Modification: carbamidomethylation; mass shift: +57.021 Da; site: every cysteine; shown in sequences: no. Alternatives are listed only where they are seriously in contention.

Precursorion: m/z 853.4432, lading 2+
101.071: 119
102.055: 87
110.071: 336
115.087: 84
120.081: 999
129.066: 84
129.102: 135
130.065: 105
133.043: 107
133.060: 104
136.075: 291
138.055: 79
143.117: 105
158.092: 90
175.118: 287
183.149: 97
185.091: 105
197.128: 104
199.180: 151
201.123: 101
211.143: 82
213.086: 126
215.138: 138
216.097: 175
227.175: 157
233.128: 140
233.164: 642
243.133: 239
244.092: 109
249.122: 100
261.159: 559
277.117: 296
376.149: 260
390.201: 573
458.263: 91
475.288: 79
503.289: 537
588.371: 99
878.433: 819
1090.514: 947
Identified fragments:
m/z 175.118: y1 +R
m/z 878.433: y7
m/z 1090.514: y9 +PD
m/z 261.159: b2 +LF
m/z 390.201: b3 +E
m/z 503.289: b4 +L
m/z 158.092: y1-NH3
m/z 233.164: a2
m/z 475.288: a4
m/z 183.149: internal LP-CO
m/z 185.091: internal PD-CO
m/z 199.180: internal LL-CO
m/z 201.123: internal IS
m/z 211.143: internal LP
m/z 213.086: internal PD
m/z 215.138: internal EL-CO
m/z 216.097: internal SQ
m/z 227.175: internal LL
m/z 243.133: internal EL
m/z 249.122: internal FE-CO
m/z 277.117: internal FE
m/z 376.149: internal DPY
m/z 101.071: immonium Q
m/z 102.055: immonium E
m/z 120.081: immonium F
m/z 136.075: immonium Y
Possible peptides: {"LFELLPDPYDISQR": "90%"}
Elemental formula: C79H120N18O24 | Explained intensity: 83% | Backbone bonds with an ion: 6 of 13 | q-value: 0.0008 | From protein: 1810034M08Rik protein, putative (Bm6162, A0A0H5S2X3) | Location: 20-33 | Taxon: Brugia malayi | Neutral mass: 1704.872 Da

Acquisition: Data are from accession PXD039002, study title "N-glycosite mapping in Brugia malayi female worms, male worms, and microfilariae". The sample analysed here came from Brugia malayi. Recorded for this sample: material: microfilariae; time: microfilariae; treatment: PNGase F deglycosylation in 18O water; extract: total tryptic peptides (no enrichment). Proteins were proteolysed with trypsin. Fragmentation by HCD; spectra measured on Q Exactive.